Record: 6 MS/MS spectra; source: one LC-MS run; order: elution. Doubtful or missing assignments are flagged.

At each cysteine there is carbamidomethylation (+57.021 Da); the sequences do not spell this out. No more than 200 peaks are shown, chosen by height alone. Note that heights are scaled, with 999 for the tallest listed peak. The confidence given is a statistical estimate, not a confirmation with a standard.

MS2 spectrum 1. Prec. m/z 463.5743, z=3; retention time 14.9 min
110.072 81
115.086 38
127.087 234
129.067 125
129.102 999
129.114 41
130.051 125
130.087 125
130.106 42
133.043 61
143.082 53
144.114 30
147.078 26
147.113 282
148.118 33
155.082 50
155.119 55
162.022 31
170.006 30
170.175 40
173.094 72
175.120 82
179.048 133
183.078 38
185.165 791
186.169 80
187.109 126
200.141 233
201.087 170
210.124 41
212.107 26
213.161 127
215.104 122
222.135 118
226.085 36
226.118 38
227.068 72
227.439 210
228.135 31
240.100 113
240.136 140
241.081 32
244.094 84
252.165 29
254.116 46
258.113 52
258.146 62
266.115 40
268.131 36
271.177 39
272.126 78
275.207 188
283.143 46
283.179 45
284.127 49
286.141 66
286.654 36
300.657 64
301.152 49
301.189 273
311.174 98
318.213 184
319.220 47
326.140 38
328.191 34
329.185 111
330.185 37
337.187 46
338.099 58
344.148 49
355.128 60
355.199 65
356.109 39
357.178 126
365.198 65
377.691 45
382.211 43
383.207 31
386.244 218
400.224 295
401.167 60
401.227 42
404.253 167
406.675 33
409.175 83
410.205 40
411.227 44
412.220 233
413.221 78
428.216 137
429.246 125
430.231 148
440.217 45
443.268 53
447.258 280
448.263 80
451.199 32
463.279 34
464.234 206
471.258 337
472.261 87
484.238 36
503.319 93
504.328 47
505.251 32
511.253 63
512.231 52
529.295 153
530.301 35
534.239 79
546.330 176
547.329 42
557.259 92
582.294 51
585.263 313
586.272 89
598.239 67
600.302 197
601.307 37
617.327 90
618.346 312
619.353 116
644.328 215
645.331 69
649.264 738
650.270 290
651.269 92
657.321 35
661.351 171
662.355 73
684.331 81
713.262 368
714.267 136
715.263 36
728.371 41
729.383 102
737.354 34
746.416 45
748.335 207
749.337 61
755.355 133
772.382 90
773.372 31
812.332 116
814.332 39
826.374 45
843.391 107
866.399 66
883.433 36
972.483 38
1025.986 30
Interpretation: AKEAAEQDVEK[+43.0058]K
Certainty: strong, 90%
Fragment matches: 129.102: y1-H2O, 130.087: y1-NH3, 147.113: y1, 148.118: y1 13C, 200.141: b2, 254.116: int EAA-H2O, 272.126: int EAA, 300.657: b6(2+), 301.189: a3, 311.174: b3-H2O, 318.213: y2, 326.140: int DVE-H2O, 329.185: b3, 344.148: int DVE, 382.211: b4-H2O, 400.224: b4, 401.167: int EAAE, 401.227: b4 13C, 429.246: y3-H2O, 430.231: y3-NH3, 443.268: a5, 447.258: y3, 448.263: y3 13C, 471.258: b5, 472.261: b5 13C, 529.295: y4-NH3, 530.301: y4-NH3 13C, 546.330: y4, 547.329: y4 13C, 582.294: b6-H2O, 600.302: b6, 601.307: b6 13C, 644.328: y5-NH3, 645.331: y5-NH3 13C, 661.351: y5, 662.355: y5 13C, 728.371: b7, 772.382: y6-NH3, 826.374: b8-NH3, 843.391: b8, 972.483: y8-NH3

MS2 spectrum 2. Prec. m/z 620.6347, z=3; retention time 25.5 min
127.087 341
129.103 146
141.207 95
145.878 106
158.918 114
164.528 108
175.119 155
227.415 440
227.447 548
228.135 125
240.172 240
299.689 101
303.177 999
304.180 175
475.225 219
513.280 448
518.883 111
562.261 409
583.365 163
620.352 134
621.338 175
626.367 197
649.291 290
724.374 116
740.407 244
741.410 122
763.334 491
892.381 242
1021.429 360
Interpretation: K[+43.0058]INNLNVEENSSGDQR
Certainty: moderate, 70%
Other contenders: [+43.0058]-KINNLNVEENSSGDQR (very weak, 15%)
Fragment matches, assuming the first: 175.119: y1, 228.135: int IN, 303.177: y2, 304.180: y2 13C, 475.225: y4, 513.280: b4, 562.261: y5, 626.367: b5, 649.291: y6, 740.407: b6, 741.410: b6 13C, 763.334: y7, 892.381: y8, 1021.429: y9

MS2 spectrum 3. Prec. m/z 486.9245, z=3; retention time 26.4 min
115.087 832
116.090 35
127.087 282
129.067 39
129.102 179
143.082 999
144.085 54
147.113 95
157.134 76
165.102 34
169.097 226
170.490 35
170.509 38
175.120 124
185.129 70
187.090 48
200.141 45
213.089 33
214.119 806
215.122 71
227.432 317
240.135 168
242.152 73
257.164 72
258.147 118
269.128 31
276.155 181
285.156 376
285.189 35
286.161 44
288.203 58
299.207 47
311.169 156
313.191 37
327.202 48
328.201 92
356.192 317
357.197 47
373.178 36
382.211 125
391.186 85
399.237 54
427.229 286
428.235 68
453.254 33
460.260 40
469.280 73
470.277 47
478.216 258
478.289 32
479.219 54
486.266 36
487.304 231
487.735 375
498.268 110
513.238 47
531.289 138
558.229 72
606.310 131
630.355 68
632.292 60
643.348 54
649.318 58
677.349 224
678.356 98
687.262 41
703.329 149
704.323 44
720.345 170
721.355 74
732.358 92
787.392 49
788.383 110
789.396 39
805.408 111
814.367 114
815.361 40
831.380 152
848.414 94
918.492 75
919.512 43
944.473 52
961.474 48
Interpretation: AAAAAAALQAK[+43.0058]SDEK
Certainty: strong, 90%
Fragment matches: 115.087: a2, 116.090: a2 13C, 129.102: y1-H2O, 143.082: b2, 144.085: b2 13C, 147.113: y1, 157.134: int AL-CO, 185.129: int AL, 187.090: y3-H2O(2+), 214.119: b3, 215.122: b3 13C, 242.152: int LQ, 258.147: y2-H2O, 276.155: y2, 285.156: b4, 286.161: b4 13C, 327.202: int AAAL, 356.192: b5, 357.197: b5 13C, 373.178: y3-H2O, 391.186: y3, 399.237: a6, 427.229: b6, 428.235: b6 13C, 478.216: y4, 479.219: y4 13C, 498.268: b7, 632.292: y5-NH3, 649.318: y5, 703.329: y6-NH3, 720.345: y6, 721.355: y6 13C, 831.380: y7-NH3, 848.414: y7, 944.473: y8-NH3

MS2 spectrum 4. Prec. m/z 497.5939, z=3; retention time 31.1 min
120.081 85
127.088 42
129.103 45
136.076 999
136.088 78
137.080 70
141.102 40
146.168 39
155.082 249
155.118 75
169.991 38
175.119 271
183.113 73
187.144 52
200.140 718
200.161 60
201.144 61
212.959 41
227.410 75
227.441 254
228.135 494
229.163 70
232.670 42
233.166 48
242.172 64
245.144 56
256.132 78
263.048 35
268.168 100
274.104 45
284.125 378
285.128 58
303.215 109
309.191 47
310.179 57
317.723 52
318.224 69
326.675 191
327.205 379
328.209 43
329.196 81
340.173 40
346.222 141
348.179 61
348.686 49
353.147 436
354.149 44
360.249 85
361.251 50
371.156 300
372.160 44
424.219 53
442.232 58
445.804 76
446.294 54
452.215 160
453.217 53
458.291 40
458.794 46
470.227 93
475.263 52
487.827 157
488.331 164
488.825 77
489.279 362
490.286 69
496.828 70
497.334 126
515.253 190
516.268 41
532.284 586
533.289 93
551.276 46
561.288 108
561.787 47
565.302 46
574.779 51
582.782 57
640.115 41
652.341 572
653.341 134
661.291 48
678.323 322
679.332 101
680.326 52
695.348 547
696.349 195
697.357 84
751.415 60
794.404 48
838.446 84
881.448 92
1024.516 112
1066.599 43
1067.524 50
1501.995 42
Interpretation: NLVPGESVYGEK[+43.0058]R
Certainty: strong, 90%
Fragment matches: 127.088: int PG-CO, 136.076: imm Y, 137.080: imm Y 13C, 155.082: int PG, 175.119: y1, 200.140: a2, 201.144: a2 13C, 228.135: b2, 274.104: int GES, 284.125: int PGE, 285.128: int PGE 13C, 309.191: b3-H2O, 310.179: b3-NH3, 327.205: b3, 328.209: y2-H2O, 329.196: y2-NH3, 346.222: y2, 348.179: y5(2+), 371.156: int PGES, 372.160: int PGES 13C, 470.227: int PGESV, 475.263: y3, 515.253: y4-NH3, 532.284: y4, 533.289: y4 13C, 582.782: y10(2+), 678.323: y5-NH3, 679.332: y5-NH3 13C, 680.326: b7-NH3, 695.348: y5, 696.349: y5 13C, 697.357: y5 13C2, 794.404: y6, 881.448: y7, 1067.524: y9

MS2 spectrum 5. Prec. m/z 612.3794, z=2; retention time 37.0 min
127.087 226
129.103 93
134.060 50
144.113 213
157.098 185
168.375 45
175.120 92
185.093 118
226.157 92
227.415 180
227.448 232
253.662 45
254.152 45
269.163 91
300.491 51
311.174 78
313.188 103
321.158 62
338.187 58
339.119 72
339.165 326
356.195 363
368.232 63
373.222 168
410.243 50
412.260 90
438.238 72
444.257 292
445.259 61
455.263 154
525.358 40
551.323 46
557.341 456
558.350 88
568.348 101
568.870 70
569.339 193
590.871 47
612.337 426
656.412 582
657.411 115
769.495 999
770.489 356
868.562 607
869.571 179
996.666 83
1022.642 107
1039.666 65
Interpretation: SPK[+43.0058]VLVLAPTR
Certainty: strong, 90%
Fragment matches: 157.098: a2, 175.120: y1, 185.093: b2, 269.163: int PK[+43.0058], 338.187: b3-H2O, 339.165: b3-NH3, 356.195: b3, 368.232: int PK[+43.0058]V, 373.222: y3, 438.238: b4-NH3, 444.257: y4, 445.259: y4 13C, 455.263: b4, 551.323: b5-NH3, 557.341: y5, 558.350: y5 13C, 568.348: b5, 656.412: y6, 657.411: y6 13C, 769.495: y7, 868.562: y8, 869.571: y8 13C, 1022.642: y9-NH3, 1039.666: y9

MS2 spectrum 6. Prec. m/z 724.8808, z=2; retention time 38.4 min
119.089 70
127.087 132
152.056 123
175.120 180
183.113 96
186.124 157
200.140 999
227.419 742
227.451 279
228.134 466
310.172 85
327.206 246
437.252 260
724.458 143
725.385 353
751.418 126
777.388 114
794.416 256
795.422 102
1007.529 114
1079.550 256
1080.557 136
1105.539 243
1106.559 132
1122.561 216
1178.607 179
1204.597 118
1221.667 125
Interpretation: NLVDNVAK[+43.0058]DYVR
Certainty: moderate, 80%
Fragment matches: 175.120: y1, 200.140: a2, 228.134: b2, 310.172: b3-NH3, 327.206: b3, 437.252: y3, 777.388: y6-NH3, 794.416: y6, 795.422: y6 13C, 1007.529: y8, 1105.539: y9-NH3, 1122.561: y9, 1204.597: y10-NH3

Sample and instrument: The sample analysed here came from Homo sapiens. Recorded for this sample: strain: HEK293T; material: cells; genotype: nuclear polyG-EGFP overexpression; treatment: transfection with polyG-EGFP plasmid; time: 48 hours post transfection; extract: purified sarcosyl-insoluble inclusion fraction. Proteins were digested with trypsin. MS/MS on timsTOF Pro, fragmentation by HCD.